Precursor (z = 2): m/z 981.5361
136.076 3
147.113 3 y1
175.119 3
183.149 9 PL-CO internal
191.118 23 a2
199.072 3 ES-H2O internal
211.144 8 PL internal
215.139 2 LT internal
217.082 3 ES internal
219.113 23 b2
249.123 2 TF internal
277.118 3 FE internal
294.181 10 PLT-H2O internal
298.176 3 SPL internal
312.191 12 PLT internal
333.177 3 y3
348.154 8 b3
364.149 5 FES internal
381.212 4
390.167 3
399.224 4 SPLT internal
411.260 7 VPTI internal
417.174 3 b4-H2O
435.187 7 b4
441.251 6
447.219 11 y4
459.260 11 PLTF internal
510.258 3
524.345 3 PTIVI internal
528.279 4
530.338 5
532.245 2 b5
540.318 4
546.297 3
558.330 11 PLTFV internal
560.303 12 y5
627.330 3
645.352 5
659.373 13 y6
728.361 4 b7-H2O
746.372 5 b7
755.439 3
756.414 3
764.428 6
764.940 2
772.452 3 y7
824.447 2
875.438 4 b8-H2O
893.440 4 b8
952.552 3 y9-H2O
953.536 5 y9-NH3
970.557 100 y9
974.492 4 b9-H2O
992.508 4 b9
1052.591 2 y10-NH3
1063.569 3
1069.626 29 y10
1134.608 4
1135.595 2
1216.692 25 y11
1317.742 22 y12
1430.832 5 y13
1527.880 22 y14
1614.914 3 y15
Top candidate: AFESPLTFVPTIVINGEK 0.99
PTMs: none | Error: +3.4 ppm | Bonds covered: 14 of 17 | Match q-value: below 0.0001 | From protein: Gamma-interferon inducible lysosomal thiol reductase (100117923, A0A7M7LLQ4) | Position in protein: 173-190 | Protein's organism: Nasonia vitripennis | Stretches of unproven order: A1-F2, P10-T11, G16-E17

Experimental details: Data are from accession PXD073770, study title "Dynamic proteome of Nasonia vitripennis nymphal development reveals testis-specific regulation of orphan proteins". The sample originates from Nasonia vitripennis. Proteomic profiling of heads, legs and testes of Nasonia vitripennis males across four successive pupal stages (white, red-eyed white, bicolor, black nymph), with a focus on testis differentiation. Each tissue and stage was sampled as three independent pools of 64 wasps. Proteins were digested with trypsin. The peptides were measured on Q Exactive HF.